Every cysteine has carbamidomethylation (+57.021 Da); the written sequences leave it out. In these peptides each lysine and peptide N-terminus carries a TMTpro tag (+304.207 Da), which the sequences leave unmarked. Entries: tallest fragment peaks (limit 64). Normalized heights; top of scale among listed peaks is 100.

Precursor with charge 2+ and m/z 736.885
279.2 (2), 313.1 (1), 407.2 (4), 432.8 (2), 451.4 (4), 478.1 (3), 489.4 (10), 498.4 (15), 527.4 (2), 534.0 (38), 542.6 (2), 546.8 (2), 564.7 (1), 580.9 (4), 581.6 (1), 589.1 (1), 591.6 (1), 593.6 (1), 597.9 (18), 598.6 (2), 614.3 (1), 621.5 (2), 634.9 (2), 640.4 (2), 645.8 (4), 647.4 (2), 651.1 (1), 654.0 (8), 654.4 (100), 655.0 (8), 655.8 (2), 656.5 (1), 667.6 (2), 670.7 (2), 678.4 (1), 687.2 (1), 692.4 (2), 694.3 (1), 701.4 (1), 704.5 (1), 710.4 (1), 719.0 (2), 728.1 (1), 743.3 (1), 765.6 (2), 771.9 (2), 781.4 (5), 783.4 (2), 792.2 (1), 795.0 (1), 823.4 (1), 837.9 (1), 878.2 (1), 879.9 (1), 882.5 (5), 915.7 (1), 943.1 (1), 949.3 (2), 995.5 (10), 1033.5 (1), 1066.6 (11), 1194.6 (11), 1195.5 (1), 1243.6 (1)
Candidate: SEEMTLAQLF
How sure: good, 90%
Elemental formula: C59[13C]7H106N12[15N]2O21S | Calculated monoisotopic mass: 1471.7553 Da | Matched intensity: 15% | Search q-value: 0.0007 | From protein: V-type proton ATPase 116 kDa subunit a 1 (Atp6v0a1, Q9Z1G4) | Location: 7-16 | Measured neutral mass: 1471.755 Da | Specificity: one end was not made by the enzyme
Peak identities: y2 at 279.2, y3 at 407.2, b4 at 781.4, b5 at 882.5, b6 at 995.5, b7 at 1066.6, b8 at 1194.6, b8 iso1 at 1195.5

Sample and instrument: Sample origin: Mus musculus. The proteins were cleaved with trypsin. Note that the data were acquired on Orbitrap Eclipse with CID fragmentation. The fragment scans are low resolution (about ±0.5 m/z).